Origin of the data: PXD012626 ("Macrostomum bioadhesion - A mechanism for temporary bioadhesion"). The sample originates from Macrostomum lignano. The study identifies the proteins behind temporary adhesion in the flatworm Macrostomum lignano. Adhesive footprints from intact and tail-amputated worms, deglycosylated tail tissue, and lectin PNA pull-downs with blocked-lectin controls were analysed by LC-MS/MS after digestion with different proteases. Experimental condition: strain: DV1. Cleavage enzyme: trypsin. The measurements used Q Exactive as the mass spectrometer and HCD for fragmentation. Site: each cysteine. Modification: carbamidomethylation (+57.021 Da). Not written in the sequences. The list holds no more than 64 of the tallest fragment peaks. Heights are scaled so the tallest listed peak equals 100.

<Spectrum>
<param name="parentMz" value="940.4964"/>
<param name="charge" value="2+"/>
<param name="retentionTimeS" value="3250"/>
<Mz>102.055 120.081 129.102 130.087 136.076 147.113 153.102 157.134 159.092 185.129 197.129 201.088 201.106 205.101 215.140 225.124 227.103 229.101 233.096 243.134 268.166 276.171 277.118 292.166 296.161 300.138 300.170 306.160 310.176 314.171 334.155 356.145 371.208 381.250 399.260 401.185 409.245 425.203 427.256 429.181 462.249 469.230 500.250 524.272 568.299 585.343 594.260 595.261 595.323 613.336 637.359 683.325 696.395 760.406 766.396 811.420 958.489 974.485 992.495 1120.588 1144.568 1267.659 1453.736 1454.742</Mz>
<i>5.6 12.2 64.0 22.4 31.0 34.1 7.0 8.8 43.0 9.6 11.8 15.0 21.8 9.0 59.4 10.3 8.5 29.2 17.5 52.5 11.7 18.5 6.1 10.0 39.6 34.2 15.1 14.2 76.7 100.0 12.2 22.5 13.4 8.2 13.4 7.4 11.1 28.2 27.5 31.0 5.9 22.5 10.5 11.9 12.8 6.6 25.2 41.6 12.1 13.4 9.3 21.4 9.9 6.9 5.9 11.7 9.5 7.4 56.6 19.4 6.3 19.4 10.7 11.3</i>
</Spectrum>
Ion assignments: [(147.113, "y1 +K"), (310.176, "y2 +Y"), (425.203, "y3 +D"), (524.272, "y4 +V"), (637.359, "y5 +L"), (766.396, "y6 +E"), (992.495, "y8 +PE"), (1120.588, "y9 +K"), (1267.659, "y10 +F"), (1453.736, "y11 +W"), (243.134, "b2 +EI"), (314.171, "b3 +A"), (427.256, "b4 +L"), (613.336, "b5 +W"), (760.406, "b6 +F"), (129.102, "y1-H2O"), (130.087, "y1-NH3"), (292.166, "y2-H2O"), (974.485, "y8-H2O"), (225.124, "b2-H2O"), (296.161, "b3-H2O"), (409.245, "b4-H2O"), (595.323, "b5-H2O"), (102.055, "a1"), (215.140, "a2"), (399.260, "a4"), (585.343, "a5"), (157.134, "internal-IA-CO"), (185.129, "internal-IA"), (227.103, "internal-PE"), (276.171, "internal-FK"), (300.170, "internal-LW"), (306.160, "internal-WF-CO"), (334.155, "internal-WF"), (356.145, "internal-PEE"), (371.208, "internal-ALW"), (462.249, "internal-WFK"), (469.230, "internal-PEEL"), (568.299, "internal-PEELV"), (683.325, "internal-PEELVD"), (120.081, "immonium F"), (136.076, "immonium Y"), (159.092, "immonium W"), (1454.742, "y11 isotope")]
Possible sequences: {"EIALWFKPEELVDYK": "99%"}
Modified residues: none; Formula: C91H134N18O25; Calculated monoisotopic mass: 1878.9768 Da; Error: +0.8 ppm; Explained intensity: 76%; Order not shown by the fragments: E1-I2, P8-E9